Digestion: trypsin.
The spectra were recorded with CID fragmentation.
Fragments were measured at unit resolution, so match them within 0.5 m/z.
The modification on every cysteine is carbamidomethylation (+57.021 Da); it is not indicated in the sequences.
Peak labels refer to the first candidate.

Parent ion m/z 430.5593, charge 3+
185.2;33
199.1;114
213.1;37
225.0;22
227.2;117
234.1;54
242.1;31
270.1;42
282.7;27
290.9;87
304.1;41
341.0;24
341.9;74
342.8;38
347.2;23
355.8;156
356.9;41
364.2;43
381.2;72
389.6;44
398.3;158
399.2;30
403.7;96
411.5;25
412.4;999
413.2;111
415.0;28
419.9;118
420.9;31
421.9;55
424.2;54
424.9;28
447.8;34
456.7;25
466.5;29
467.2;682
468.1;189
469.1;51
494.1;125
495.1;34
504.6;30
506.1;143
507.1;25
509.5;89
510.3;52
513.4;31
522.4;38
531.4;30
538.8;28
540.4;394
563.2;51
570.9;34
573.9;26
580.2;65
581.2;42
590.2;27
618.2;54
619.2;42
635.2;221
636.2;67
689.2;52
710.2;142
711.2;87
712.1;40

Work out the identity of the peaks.
412.4: b7(2+)
467.2: y3
468.1: y3 13C
355.8: b6(2+)
710.2: b6
494.1: b8(2+)
403.7: b7-NH3(2+) or b7-H2O(2+)
290.9: y4(2+)
580.2: y4
304.1: y2

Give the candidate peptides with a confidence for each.
THPINFLYER
Certainty: 95%

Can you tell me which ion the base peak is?
It is b7(2+) at m/z 412.4: the first 7 residues (THPINFL), charge 2+.